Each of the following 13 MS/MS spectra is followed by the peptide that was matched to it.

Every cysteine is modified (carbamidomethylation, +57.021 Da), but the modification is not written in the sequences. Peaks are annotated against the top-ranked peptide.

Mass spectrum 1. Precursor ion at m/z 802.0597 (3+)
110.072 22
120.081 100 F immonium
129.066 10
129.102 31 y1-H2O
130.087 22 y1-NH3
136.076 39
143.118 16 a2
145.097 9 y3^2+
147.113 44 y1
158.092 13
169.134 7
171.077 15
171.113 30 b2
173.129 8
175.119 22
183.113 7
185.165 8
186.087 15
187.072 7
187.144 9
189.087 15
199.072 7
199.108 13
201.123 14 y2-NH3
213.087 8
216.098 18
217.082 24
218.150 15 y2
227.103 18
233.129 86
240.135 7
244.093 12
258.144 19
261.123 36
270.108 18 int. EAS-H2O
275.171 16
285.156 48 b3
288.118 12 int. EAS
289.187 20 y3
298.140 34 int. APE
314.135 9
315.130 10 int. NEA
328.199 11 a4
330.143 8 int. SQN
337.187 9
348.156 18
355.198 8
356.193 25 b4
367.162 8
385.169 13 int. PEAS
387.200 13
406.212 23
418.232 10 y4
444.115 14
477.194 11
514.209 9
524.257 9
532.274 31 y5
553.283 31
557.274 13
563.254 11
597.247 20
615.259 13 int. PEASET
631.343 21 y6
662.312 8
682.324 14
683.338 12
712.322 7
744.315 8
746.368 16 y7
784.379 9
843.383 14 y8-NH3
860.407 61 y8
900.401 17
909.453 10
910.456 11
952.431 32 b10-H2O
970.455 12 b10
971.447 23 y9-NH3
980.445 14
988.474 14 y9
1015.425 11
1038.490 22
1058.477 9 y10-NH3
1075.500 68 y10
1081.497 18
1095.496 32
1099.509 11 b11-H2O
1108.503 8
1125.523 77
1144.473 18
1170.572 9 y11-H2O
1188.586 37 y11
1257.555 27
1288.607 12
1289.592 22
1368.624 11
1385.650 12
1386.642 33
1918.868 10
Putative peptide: VANAPEASETFVLSQNDVNEAAK [99%]
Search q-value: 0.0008

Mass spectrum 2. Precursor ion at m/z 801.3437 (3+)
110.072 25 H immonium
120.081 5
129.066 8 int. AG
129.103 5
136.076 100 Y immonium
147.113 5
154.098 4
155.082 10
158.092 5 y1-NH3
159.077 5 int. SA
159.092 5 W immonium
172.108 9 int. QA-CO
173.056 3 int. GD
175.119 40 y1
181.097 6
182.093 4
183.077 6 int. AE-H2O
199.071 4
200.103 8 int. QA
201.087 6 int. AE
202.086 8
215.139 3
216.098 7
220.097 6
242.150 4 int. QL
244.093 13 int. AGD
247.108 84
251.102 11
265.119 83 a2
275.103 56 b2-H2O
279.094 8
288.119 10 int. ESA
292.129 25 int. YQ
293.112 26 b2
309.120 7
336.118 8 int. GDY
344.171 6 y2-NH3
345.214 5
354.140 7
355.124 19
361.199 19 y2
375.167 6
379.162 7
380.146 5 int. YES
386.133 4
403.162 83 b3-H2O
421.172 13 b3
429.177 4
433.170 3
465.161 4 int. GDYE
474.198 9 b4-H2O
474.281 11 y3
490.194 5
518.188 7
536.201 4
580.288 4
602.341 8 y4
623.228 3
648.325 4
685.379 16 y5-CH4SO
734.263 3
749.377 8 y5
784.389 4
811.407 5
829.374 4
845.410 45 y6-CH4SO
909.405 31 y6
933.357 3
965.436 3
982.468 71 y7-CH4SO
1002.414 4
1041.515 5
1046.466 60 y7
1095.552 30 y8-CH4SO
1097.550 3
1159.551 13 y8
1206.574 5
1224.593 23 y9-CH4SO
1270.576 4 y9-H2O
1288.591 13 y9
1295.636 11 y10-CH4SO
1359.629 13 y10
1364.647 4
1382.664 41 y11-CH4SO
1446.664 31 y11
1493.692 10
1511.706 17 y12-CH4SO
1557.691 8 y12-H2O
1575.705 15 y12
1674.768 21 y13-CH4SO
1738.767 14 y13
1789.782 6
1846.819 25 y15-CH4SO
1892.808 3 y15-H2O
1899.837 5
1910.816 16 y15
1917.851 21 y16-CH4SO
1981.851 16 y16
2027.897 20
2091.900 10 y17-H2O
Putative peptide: EYQAGDYESAELHCM(ox)QLWR [99%]
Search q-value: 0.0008

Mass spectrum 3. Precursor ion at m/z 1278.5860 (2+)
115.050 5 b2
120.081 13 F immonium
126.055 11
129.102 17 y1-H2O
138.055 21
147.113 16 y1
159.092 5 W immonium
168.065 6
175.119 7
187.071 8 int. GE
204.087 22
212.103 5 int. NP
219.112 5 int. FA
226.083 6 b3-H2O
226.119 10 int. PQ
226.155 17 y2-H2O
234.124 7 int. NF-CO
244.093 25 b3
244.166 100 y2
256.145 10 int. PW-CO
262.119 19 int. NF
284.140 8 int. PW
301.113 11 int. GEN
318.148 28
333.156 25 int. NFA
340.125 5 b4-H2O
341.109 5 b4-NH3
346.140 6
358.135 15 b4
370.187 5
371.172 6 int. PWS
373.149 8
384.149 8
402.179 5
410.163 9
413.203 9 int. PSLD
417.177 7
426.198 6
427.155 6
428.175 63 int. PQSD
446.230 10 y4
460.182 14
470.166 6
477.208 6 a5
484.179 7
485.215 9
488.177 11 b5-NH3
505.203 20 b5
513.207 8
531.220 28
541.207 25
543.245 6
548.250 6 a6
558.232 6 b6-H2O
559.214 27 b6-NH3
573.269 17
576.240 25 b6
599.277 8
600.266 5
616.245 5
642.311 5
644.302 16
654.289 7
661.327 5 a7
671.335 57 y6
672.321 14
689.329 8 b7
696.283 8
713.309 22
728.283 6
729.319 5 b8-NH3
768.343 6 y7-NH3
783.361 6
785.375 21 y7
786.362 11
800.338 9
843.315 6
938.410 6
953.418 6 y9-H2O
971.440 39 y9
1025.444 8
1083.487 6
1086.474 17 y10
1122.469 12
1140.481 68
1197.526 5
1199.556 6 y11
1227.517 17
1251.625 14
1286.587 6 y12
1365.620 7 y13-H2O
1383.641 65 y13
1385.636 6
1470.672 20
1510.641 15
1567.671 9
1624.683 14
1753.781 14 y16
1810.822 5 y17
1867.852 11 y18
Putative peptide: GGENFAIGGPWSPSLDGENPQSDPK [99%]
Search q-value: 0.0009

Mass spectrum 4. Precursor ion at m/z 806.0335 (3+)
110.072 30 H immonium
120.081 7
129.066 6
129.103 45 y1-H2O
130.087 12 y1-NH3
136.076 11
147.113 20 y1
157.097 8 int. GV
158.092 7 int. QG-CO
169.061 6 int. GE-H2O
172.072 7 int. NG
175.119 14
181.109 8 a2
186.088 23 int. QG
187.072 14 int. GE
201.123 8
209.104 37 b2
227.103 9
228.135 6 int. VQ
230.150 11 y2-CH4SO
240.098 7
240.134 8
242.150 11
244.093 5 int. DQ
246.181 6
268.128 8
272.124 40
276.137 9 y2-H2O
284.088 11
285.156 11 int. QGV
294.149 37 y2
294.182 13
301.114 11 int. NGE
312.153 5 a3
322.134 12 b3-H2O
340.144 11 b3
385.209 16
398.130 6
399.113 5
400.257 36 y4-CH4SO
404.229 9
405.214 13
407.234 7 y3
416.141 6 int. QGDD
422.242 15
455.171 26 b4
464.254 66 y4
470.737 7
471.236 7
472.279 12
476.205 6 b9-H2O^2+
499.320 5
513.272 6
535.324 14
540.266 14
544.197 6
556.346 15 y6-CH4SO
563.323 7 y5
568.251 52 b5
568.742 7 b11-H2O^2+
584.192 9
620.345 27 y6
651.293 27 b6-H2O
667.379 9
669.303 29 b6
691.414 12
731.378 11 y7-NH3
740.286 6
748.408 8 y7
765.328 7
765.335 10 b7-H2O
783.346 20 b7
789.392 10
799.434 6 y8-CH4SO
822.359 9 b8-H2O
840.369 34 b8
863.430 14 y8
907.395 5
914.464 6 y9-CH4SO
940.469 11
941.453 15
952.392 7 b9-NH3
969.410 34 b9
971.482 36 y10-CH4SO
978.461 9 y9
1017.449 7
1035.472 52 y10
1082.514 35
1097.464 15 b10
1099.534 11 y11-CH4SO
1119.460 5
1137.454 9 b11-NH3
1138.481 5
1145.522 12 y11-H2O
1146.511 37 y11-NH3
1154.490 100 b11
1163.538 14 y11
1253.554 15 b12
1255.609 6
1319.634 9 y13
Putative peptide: HAMDLTNGEQGVQGDDQGVGLM(ox)K [99%]
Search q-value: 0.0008

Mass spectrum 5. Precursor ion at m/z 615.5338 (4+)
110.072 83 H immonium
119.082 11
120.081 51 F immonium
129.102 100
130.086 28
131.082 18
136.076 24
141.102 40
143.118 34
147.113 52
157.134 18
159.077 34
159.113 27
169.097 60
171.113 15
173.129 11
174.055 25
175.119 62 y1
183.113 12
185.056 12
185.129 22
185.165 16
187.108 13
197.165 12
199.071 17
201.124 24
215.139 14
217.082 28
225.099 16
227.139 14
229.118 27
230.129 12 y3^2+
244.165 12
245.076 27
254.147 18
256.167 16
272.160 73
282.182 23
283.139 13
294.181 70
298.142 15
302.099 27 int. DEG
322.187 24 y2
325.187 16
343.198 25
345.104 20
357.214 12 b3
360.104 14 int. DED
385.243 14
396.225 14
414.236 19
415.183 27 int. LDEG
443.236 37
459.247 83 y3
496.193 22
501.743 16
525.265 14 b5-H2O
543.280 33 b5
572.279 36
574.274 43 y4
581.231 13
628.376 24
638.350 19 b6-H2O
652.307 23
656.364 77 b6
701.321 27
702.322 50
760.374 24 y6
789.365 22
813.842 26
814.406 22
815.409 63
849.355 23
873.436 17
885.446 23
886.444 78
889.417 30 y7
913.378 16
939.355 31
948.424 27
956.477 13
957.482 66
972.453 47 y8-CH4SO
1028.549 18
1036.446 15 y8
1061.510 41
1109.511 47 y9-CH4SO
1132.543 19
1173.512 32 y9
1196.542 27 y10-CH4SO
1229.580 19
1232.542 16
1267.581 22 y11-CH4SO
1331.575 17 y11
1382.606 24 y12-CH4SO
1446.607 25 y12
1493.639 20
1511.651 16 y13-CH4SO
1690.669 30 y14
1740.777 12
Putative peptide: KLDEGLLDEDASHM(ox)ESVDHFR [99%]
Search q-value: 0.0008

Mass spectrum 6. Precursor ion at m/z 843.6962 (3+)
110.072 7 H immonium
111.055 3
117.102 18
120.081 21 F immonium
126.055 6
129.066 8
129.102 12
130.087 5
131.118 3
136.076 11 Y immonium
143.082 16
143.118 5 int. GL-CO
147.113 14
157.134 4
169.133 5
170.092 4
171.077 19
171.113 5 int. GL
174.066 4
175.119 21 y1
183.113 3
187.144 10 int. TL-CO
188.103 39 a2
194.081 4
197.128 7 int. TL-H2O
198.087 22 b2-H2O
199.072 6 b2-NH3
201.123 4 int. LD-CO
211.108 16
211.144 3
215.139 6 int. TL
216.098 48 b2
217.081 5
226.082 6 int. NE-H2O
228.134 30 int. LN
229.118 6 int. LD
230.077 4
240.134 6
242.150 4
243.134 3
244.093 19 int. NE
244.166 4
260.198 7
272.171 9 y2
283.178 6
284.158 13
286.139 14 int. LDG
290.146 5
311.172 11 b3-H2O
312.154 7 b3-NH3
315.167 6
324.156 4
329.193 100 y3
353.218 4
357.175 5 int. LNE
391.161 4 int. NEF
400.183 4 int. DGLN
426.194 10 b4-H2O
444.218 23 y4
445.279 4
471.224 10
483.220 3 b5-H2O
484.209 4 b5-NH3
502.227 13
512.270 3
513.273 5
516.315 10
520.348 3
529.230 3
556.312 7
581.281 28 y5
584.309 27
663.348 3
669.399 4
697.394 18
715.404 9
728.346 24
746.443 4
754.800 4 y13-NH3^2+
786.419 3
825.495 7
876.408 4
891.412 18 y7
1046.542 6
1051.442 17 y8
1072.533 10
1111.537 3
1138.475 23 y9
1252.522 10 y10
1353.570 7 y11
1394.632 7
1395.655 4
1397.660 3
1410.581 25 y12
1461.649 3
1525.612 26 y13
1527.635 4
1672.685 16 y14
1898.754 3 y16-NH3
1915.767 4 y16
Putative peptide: NTLDGLNEFDGTNSCYFHDGPR [99%]
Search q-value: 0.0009

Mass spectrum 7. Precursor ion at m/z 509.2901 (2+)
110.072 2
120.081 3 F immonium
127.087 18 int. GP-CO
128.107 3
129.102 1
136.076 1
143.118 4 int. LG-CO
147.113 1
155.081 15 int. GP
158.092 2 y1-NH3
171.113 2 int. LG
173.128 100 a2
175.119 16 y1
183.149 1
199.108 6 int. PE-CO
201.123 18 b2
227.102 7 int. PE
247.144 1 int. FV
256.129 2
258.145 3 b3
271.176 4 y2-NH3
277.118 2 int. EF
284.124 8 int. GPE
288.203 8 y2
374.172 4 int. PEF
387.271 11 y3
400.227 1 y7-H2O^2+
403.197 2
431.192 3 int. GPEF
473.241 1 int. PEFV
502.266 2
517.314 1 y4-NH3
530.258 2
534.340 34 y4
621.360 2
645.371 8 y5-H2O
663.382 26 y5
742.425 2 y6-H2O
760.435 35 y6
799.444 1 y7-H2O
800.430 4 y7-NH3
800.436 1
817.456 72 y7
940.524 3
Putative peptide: SLGPEFVLR [99%]
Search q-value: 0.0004

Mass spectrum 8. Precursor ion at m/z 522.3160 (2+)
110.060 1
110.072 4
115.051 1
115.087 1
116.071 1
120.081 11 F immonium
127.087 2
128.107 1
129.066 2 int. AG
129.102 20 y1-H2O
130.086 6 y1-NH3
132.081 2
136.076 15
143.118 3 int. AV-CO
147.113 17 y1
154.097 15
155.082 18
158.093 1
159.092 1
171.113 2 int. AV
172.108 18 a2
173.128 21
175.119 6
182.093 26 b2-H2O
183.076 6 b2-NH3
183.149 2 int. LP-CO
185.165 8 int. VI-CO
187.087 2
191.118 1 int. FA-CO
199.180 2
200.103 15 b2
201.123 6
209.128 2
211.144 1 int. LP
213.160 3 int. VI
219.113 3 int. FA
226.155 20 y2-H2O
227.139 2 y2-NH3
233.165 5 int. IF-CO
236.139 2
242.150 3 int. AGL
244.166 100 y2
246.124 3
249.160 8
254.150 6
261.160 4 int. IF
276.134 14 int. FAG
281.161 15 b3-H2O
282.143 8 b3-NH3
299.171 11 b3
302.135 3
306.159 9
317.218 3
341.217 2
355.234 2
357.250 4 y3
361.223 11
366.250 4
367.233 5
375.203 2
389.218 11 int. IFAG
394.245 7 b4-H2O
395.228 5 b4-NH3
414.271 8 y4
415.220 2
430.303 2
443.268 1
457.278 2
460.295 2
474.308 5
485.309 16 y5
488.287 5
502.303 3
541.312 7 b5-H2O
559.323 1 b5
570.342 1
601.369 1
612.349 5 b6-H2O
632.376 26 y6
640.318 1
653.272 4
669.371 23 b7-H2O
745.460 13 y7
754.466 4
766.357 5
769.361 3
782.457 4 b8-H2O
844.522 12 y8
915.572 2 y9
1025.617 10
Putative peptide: QAVIFAGLPK [99%]
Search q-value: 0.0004

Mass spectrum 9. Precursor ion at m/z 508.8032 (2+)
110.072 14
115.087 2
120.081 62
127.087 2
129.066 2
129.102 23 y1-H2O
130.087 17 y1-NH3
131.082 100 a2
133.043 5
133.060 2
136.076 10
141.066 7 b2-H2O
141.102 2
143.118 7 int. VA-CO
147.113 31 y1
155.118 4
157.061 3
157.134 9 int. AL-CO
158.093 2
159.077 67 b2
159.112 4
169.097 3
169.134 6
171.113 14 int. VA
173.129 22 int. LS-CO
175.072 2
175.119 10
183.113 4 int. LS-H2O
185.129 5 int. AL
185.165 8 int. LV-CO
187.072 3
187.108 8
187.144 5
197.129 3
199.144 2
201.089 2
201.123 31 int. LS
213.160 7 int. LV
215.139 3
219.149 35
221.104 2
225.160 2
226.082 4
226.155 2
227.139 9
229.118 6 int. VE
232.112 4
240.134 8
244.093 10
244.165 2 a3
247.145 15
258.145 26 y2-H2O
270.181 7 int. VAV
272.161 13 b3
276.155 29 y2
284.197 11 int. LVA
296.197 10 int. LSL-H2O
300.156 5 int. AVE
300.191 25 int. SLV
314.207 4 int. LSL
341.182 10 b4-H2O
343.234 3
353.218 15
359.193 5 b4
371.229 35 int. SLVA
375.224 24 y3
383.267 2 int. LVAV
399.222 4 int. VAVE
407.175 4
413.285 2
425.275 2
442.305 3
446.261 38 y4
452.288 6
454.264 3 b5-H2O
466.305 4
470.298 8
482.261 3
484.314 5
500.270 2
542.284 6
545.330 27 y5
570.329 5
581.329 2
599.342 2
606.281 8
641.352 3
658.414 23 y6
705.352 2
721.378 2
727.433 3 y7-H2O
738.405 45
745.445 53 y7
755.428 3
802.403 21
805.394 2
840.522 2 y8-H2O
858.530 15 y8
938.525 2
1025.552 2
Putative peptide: SALSLVAVEK [99%]
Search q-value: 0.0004

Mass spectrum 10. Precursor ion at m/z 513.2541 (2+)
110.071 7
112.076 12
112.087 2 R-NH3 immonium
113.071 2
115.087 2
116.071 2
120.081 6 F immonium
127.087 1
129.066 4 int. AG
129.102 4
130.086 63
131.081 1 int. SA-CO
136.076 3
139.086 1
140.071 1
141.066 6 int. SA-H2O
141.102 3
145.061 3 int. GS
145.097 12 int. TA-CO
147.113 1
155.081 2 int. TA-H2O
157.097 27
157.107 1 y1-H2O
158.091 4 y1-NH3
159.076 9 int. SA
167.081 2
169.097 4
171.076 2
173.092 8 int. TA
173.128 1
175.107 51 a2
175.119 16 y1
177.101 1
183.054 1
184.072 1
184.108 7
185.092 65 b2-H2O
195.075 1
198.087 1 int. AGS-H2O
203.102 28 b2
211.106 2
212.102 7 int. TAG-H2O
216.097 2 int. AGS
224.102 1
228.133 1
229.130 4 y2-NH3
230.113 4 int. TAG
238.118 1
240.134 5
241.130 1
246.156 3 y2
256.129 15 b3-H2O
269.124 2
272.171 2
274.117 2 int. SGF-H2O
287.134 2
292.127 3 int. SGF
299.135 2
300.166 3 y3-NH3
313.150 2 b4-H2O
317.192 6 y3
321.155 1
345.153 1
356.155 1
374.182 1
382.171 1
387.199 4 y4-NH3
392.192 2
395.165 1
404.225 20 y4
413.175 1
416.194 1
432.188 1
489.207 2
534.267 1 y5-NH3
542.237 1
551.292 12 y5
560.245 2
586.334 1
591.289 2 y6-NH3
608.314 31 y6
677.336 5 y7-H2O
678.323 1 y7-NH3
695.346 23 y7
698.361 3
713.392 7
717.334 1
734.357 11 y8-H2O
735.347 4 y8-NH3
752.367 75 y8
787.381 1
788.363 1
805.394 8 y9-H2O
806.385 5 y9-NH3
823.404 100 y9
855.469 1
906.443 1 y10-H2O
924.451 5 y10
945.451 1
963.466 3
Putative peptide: TTAGSGFSAAR [99%]
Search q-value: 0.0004

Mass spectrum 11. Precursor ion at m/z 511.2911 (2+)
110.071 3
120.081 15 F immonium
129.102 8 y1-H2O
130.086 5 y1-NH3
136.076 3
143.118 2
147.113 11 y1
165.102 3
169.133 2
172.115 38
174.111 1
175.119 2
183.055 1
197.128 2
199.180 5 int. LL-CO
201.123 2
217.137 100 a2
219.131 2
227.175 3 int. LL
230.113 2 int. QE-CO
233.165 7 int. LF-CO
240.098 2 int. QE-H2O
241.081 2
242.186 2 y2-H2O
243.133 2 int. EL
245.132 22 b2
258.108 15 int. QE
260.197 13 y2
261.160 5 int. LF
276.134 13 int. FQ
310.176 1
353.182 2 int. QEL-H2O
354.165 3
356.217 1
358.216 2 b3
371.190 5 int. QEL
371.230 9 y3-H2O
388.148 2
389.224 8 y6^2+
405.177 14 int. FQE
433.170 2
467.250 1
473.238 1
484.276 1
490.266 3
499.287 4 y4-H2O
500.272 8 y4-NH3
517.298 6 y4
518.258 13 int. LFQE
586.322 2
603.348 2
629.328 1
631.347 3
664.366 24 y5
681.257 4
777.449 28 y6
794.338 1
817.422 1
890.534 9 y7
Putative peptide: MLLFQELK [99%]
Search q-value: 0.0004

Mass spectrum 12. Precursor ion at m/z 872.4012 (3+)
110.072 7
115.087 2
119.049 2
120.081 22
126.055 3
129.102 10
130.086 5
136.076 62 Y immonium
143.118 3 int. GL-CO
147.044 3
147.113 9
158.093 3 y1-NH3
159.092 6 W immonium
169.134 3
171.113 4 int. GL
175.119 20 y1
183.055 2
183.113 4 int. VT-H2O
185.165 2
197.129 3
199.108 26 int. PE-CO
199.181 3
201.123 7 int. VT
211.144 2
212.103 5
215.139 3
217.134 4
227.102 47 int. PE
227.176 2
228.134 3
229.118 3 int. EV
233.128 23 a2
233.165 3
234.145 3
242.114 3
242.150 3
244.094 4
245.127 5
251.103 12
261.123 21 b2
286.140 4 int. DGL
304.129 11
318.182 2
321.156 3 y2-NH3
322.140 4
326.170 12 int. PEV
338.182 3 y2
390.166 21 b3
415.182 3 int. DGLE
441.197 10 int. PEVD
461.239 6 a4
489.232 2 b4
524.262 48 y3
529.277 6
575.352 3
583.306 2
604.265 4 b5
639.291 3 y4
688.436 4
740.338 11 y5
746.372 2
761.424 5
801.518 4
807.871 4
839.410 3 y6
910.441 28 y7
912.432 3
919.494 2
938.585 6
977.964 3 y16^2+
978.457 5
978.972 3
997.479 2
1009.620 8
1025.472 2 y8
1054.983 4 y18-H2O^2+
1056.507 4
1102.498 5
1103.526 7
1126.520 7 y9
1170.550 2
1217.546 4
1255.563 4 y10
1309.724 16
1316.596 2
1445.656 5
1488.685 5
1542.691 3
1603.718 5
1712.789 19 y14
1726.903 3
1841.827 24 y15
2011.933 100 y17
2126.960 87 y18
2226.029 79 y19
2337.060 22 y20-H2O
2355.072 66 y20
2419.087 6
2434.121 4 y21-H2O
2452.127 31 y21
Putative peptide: YPEVDGLEVSRDETDAVTDWYR [99%]
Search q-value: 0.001

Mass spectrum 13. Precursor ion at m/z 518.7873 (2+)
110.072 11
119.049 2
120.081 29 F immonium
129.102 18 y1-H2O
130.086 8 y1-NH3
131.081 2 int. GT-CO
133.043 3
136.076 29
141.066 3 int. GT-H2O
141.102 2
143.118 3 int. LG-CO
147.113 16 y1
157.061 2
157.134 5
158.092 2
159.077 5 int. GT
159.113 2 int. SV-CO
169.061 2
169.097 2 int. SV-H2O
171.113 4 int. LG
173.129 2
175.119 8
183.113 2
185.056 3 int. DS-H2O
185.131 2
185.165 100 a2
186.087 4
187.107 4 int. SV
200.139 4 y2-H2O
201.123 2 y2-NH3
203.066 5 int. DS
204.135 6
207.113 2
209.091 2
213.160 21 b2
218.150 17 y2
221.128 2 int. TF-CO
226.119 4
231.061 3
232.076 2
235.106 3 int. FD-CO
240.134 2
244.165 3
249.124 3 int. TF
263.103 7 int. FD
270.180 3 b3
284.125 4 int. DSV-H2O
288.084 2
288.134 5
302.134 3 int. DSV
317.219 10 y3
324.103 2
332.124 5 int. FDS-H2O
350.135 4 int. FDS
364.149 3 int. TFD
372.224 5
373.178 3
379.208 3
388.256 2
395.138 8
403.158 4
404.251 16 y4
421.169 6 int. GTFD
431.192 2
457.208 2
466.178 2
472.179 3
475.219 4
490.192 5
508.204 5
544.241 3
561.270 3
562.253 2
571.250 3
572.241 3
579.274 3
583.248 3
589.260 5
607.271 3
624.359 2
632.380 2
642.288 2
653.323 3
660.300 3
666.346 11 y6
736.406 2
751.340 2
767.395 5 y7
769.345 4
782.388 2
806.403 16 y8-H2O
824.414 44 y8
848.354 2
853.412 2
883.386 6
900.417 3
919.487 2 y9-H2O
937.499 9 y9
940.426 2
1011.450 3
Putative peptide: VLGTFDSVAK [99%]
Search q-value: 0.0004

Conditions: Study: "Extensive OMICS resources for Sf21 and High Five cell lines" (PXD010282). The study covers Spodoptera frugiperda and Trichoplusia ni. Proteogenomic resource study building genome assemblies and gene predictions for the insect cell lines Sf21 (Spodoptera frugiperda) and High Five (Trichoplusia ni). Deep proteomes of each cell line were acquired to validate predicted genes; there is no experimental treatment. Digestion enzyme: trypsin. Peaks come from MaxQuant's processed lists, in which most multiply charged fragments are given as 1+.